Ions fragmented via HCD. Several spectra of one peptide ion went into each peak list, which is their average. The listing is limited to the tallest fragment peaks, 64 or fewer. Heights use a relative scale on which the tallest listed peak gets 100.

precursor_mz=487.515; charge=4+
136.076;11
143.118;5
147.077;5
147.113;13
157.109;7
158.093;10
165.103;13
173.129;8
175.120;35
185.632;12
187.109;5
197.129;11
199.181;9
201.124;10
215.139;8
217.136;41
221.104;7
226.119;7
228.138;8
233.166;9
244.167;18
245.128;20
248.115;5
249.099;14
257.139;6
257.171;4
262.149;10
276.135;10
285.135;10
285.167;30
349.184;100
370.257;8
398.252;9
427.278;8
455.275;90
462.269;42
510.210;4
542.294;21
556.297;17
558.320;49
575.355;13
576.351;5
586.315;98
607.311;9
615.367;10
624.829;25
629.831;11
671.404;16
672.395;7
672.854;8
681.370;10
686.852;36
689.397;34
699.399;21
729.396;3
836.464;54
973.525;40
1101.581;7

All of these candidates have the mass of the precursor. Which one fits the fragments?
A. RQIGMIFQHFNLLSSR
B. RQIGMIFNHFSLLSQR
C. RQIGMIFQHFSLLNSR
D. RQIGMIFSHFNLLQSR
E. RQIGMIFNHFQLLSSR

A fits best. How many b and y ions does each candidate match? 20 for A, 10 for B, 16 for C, 11 for D and 15 for E.

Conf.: almost certain, 99%
Fragment annotation:
349.184  y3+
586.315  b5+
455.275  b4+
836.464  y7+
558.320  a5+
462.269  y4+
973.525  y8+
686.852  b11++
175.120  y1+
689.397  y6+
285.167  b2+
624.829  y10++
542.294  y9-H2O++
699.399  b6+
245.128  y2-NH3+
556.297  b9++
671.404  a6+
575.355  y5+
629.831  b10++
262.149  y2+
681.370  y11++
158.093  y1-NH3+
201.124  internal-LS
276.135  internal-FQ
285.135  internal-HF
398.252  b3+
228.138  b4++
370.257  a3+
173.129  internal-LS-CO
427.278  a4+
672.854  y11-NH3++
157.109  y1-H2O+
1101.581  y9+
257.139  internal-HF-CO
576.351  y5+ isotope
257.171  a2+